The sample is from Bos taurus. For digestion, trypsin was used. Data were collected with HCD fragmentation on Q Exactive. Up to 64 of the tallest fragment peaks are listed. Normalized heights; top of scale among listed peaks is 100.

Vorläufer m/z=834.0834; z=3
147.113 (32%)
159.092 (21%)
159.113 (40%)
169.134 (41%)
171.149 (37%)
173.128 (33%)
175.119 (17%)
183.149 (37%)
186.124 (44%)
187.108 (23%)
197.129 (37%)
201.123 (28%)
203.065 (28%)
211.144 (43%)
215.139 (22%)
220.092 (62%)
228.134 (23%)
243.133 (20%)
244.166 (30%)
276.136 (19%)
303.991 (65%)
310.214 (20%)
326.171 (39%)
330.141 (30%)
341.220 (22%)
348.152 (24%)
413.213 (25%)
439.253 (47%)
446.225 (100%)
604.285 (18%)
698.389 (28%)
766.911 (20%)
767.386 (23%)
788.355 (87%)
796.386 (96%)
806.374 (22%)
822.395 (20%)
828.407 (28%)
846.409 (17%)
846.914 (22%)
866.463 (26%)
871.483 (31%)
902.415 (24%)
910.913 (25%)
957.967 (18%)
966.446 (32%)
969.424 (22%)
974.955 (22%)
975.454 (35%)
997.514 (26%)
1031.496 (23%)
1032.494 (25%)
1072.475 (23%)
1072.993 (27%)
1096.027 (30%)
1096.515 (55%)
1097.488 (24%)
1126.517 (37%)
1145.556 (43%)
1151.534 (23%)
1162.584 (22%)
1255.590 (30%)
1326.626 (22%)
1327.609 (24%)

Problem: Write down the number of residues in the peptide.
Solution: The peptide has 22 residues.

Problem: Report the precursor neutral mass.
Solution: From (m/z − 1.00728) × 3 we get 2499.228 Da.

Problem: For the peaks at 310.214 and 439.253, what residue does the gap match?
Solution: The residue mass of glutamate (E) is 129.043, which matches the gap of 129.039.

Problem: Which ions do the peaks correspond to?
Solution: 147.113: y1+, 159.092: imm. W, 183.149: a2+, 211.144: b2+, 310.214: b3+, 326.171: internal PVE, 439.253: b4+, 446.225: y4+, 604.285: y6+, 788.355: y7-H2O+, 796.386: y21+++, 806.374: y7+, 828.407: prec-NH3+++, 846.409: y15++, 846.914: y15++ isotope, 902.415: y16-NH3++, 910.913: y16++, 966.446: y17-NH3++, 969.424: y8+, 974.955: y17++, 975.454: y17++ isotope, 1031.496: y18++, 1096.027: y19++, 1097.488: y9+, 1145.556: y20++

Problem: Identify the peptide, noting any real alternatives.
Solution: LPVELQELSGLSHQYW(ox)SAPSDK (90%)